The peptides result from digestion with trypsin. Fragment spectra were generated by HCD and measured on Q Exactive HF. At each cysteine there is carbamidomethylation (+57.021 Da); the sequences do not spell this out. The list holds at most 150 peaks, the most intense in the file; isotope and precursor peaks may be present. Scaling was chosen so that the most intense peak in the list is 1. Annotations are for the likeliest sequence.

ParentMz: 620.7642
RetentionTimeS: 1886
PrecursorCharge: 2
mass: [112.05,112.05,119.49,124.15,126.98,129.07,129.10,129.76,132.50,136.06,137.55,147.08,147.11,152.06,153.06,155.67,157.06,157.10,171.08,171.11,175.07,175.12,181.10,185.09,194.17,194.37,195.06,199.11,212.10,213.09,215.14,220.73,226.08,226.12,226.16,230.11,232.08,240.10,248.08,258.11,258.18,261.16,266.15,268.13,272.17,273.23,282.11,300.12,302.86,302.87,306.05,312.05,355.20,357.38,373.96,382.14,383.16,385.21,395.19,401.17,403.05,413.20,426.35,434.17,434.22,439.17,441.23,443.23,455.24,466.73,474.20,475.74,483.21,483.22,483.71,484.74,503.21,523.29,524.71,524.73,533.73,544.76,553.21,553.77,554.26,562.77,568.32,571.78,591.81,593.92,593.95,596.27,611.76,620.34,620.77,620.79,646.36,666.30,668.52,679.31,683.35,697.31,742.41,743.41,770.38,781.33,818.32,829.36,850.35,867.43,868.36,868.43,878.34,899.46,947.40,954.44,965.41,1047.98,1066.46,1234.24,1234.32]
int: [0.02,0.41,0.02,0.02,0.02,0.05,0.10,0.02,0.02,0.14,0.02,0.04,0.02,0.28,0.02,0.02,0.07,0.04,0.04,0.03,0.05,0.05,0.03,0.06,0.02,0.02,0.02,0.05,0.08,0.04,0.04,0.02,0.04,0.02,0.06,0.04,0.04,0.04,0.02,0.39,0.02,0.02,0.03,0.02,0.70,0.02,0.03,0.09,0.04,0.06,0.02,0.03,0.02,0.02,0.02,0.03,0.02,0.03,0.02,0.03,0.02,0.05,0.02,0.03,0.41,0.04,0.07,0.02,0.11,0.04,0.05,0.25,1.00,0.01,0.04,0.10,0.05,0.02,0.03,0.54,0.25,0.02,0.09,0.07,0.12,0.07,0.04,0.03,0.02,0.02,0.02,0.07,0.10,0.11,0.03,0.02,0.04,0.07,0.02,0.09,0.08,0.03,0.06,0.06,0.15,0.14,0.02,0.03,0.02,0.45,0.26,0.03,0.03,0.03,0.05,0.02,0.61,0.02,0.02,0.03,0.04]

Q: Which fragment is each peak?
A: 175.12 y1; 272.17 y2; 439.17 y3; 553.21 y4; 666.30 y5; 781.33 y6; 868.36 y7; 965.41 y8; 483.21 y8 2+; 1066.46 y9; 533.73 y9 2+; 175.07 b2; 455.24 y4-H3PO4; 568.32 y5-H3PO4; 683.35 y6-H3PO4; 770.38 y7-H3PO4; 850.35 y7-H2O; 867.43 y8-H3PO4; 947.40 y8-H2O; 434.22 y8-H3PO4 2+; 474.20 y8-H2O 2+; 484.74 y9-H3PO4 2+; 524.73 y9-H2O 2+; 157.06 b2-H2O; 258.11 b3-H2O; 147.08 a2; 571.78 parent-H3PO4 2+; 611.76 parent-H2O 2+; 620.77 parent 2+; 157.10 int. PS-CO; 171.11 int. TP-CO; 181.10 int. TP-H2O; 185.09 int. PS; 199.11 int. TP; 282.11 int. PSD-H2O; 300.12 int. PSD; 401.17 int. TPSD; 413.20 int. PSDI; 483.71 y8 2+ isotope; 868.43 y8-H3PO4 isotope

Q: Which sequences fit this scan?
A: SSTPSDINS(+79.97)PR
Estimated probability: 99%

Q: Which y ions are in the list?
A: y1, y2, y3, y4, y5, y6, y7, y8 and y9.

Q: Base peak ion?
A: The ion observed at m/z 483.21 is y8 2+. It represents the last 8 residues (PSDINSPR), charge 2+.

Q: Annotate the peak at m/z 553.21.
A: The annotation at m/z 553.21 is y4, which stands for the last 4 residues (NSPR), charge 1+.

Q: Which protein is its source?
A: Kazrin (KAZN, Q674X7), residues 331 to 341.